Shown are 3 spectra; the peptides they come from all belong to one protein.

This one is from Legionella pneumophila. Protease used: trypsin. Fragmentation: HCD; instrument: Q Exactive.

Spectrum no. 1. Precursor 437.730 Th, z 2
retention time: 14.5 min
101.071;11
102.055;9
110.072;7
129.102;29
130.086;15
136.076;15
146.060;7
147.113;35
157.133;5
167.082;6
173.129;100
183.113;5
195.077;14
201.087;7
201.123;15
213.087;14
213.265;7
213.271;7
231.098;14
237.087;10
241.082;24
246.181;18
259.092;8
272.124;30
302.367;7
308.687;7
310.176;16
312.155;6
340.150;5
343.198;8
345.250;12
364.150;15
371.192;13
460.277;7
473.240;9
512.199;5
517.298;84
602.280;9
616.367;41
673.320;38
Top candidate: EEVGDVVK (99%)
Matched peaks: 102.06: a1, 129.10: y1-18, 130.09: y1-17, 147.11: y1, 231.10: a2, 241.08: b2-18, 246.18: y2, 259.09: b2, 272.12: internal VGD, 308.69: y6(2+), 340.15: b3-18, 345.25: y3, 371.19: internal VGDV, 460.28: y4, 512.20: b5-18, 517.30: y5, 616.37: y6

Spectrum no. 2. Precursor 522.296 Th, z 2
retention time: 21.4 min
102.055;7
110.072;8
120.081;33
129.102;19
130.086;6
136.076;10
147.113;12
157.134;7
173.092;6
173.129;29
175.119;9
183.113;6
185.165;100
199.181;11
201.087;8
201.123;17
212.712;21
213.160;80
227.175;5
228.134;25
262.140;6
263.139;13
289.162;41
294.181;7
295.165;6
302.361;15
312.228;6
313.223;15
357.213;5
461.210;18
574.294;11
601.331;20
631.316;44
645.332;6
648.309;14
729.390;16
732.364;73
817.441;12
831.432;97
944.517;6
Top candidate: VIVTGLGDNR (99%)
Matched peaks: 173.13: internal VT-28, 175.12: y1, 183.11: internal VT-18, 185.17: a2, 201.12: internal VT, 213.16: b2, 228.13: internal GLG, 289.16: y2, 312.23: b3, 461.21: y4, 574.29: y5, 631.32: y6, 732.36: y7, 831.43: y8, 944.52: y9

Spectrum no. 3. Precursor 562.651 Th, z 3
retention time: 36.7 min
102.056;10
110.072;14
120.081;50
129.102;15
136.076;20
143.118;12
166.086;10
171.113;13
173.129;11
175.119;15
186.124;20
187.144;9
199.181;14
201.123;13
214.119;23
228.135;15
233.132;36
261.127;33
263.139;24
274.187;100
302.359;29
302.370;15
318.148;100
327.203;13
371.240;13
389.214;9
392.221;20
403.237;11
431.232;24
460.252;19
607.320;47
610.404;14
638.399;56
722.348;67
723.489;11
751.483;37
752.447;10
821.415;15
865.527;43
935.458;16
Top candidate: ITRPGLINVDFADVR (99%)
Matched peaks: 120.08: immonium F, 143.12: internal GL-28, 171.11: internal GL, 175.12: y1, 186.12: b3(2+), 187.14: a2, 214.12: internal NV, 228.14: internal IN, 274.19: y2, 327.20: internal INV, 371.24: b3, 389.21: y3, 460.25: y4, 607.32: y5, 610.40: a6, 638.40: b6, 722.35: y6, 723.49: a7, 751.48: b7, 821.42: y7, 865.53: b8, 935.46: y8

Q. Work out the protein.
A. Cell division protein FtsZ (ftsZ, A0A2S6EV62).

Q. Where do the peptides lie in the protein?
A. ITRPGLINVDFADVR (203-217), EEVGDVVK (279-286), VIVTGLGDNR (313-322).

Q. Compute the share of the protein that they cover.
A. They cover 8% of the protein, 33 of its 400 residues.